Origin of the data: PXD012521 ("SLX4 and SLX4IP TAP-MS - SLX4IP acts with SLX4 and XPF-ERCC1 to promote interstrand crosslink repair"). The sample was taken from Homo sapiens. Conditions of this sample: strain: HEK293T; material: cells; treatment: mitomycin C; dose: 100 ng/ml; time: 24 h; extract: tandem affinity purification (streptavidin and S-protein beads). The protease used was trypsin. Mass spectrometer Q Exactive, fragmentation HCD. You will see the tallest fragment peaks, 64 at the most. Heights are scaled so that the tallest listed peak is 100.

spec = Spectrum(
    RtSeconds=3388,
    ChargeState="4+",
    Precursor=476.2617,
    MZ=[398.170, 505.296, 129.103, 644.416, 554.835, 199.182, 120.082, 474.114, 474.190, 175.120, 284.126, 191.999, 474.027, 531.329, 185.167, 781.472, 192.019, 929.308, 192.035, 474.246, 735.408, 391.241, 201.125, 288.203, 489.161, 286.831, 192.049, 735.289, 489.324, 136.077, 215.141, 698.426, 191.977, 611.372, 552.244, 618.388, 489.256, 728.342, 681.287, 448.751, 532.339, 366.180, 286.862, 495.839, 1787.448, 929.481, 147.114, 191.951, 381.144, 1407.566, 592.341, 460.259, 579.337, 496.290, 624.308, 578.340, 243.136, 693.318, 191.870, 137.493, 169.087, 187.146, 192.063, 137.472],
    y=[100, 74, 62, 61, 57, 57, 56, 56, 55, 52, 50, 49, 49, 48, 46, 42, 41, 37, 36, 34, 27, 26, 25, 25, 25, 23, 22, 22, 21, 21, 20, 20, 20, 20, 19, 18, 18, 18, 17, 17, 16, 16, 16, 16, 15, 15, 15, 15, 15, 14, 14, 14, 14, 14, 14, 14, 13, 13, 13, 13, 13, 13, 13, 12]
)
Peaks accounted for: 398.170 = b4, 505.296 = y8++, 129.103 = y1-H2O, 644.416 = y5, 554.835 = y9++, 284.126 = b3, 531.329 = y4, 781.472 = y6, 391.241 = y6++, 611.372 = y10++, 552.244 = b6, 681.287 = b7, 448.751 = y7++, 366.180 = int. LDH, 147.114 = y1, 381.144 = b4-NH3, 496.290 = y8-H2O++
Putative IDs:
  DPANPGELVLDHIVERK, 0.98
Mods: none | Molecular formula: C83H136N24O27 | Calculated mass: 1901.0007 Da | Share of listed intensity explained: 36% | Bond coverage: 11 of 16 | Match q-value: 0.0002 | Protein: Structure-specific endonuclease subunit MUS81 (MUS81, Q96NY9) | Residues: 319-335 | Precursor neutral mass: 1901.018 Da | Stretches of unproven order: D1-A3, P5-G6, V14-R16